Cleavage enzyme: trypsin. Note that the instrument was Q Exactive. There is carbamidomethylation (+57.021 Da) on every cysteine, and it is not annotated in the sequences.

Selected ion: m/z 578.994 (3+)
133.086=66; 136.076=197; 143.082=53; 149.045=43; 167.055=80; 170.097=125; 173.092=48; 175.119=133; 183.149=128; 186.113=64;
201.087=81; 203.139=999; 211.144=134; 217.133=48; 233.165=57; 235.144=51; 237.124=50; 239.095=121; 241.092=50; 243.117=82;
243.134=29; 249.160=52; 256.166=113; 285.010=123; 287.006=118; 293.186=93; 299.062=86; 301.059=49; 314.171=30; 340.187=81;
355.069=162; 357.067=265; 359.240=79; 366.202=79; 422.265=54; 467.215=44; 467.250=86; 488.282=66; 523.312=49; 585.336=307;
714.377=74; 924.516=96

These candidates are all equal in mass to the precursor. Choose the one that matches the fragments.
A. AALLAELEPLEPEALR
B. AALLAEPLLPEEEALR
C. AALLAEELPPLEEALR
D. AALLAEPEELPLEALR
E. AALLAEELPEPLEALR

Select A (AALLAELEPLEPEALR).

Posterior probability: 99%
Ion assignments: 175.12 (y1), 359.24 (y3), 488.28 (y4), 585.34 (y5), 714.38 (y6), 924.52 (y8), 143.08 (b2), 256.17 (b3)